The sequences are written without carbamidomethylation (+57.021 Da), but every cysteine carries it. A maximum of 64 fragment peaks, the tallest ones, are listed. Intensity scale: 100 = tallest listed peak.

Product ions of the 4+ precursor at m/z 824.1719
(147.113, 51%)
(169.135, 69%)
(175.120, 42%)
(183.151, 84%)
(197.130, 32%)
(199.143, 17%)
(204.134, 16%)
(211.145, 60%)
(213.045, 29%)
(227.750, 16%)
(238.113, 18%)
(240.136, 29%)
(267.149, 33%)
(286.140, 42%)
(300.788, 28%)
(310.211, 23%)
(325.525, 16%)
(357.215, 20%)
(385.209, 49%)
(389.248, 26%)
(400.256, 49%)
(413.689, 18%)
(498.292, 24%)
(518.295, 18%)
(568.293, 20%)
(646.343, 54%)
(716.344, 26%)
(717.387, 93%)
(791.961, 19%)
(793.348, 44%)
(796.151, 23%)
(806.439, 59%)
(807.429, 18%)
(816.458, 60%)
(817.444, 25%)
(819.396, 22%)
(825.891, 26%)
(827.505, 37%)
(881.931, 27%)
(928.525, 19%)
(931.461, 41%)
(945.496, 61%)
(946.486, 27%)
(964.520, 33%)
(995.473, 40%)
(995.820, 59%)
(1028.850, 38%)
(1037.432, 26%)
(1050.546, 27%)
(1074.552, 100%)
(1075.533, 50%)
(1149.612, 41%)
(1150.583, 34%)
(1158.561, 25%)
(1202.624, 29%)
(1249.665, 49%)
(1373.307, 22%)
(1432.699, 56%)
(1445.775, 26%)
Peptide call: LPVTEAERHEEETQLVTEKEEVAQETLR, probability 0.90
Molecular formula: C139H229N39O53
Monoisotopic mass: 3292.6423 Da
Bond coverage: 13 of 27
Protein match: Torsin-1A-interacting protein 2 (Tor1aip2, Q6P752)
Protein positions: 289-316
Residues whose order the peaks leave open: L1-P2, T4-L15, T17-E18, T26-L27
Peak annotations:
1074.55 → y9
717.39 → y6
183.15 → a2
945.50 → y8
211.15 → b2
816.46 → y7
646.34 → y5
175.12 → y1
931.46 → b16(2+)
995.47 → y25(3+)
1202.62 → y10
881.93 → b15(2+)
389.25 → y3
310.21 → b3
518.30 → y4

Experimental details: Source organism: Rattus norvegicus. The sample: strain: Sprague-Dawley; material: liver; treatment: none (standard diet alone); dose: 0 mg/kg body weight; medium: standard diet; time: 12 weeks. Protease for the digest: trypsin. Peptides were fragmented with HCD and the spectra were recorded on Q Exactive.